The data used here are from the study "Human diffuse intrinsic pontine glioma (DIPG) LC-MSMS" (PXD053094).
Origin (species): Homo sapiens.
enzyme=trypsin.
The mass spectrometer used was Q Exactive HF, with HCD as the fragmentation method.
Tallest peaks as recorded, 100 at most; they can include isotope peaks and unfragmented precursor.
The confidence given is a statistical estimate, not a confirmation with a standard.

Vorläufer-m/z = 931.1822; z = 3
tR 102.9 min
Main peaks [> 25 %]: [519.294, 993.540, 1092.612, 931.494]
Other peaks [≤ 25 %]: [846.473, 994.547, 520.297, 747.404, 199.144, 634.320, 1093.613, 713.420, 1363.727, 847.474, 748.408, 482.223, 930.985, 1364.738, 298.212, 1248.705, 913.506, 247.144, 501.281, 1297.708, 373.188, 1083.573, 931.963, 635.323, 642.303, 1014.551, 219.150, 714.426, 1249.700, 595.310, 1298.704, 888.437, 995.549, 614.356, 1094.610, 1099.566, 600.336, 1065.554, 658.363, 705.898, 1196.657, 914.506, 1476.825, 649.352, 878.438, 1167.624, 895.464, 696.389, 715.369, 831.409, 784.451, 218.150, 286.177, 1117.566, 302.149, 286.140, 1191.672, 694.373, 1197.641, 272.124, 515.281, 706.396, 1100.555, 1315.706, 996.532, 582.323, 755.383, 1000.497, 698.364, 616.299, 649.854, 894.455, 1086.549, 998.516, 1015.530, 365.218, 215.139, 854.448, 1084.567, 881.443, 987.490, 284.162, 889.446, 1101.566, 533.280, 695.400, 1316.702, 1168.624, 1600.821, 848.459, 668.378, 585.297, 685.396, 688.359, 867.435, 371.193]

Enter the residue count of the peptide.
Residue count: 27.

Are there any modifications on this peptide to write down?
Negative.

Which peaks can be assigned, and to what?
218.15	y2
365.22	y3
519.29	y5
634.32	y6
747.40	y7
846.47	y8
993.54	y9
1092.61	y10
1191.67	y11
1248.71	y12
1363.73	y13
1476.83	y14
199.14	b2
298.21	b3
600.34	b6
713.42	b7
784.45	b8
913.51	b9
1014.55	b10
1315.71	b13
582.32	b6-H2O
695.40	b7-H2O
696.39	b7-NH3
996.53	b10-H2O
1083.57	b11-H2O
1196.66	b12-H2O
1197.64	b12-NH3
1297.71	b13-H2O
215.14	int. LT
219.15	int. VF-CO
247.14	int. VF
272.12	int. DGV
286.14	int. IDG
286.18	int. VVS
302.15	int. PGF
371.19	int. DGVV
373.19	int. PGFA
520.30	y5 M+1
635.32	y6 M+1
714.43	b7 M+1
748.41	y7 M+1
847.47	y8 M+1
914.51	b9 M+1
994.55	y9 M+1
995.55	y9 M+2
1084.57	b11-H2O M+1
1093.61	y10 M+1
1094.61	y10 M+2
1249.70	y12 M+1
1298.70	b13-H2O M+1
1316.70	b13 M+1
1364.74	y13 M+1

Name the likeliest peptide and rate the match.
VVVSTNIAETSLTIDGVVFVIDPGFAK (very high)

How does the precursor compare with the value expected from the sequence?
The error is +6.9 ppm relative to the theoretical m/z of 931.1758.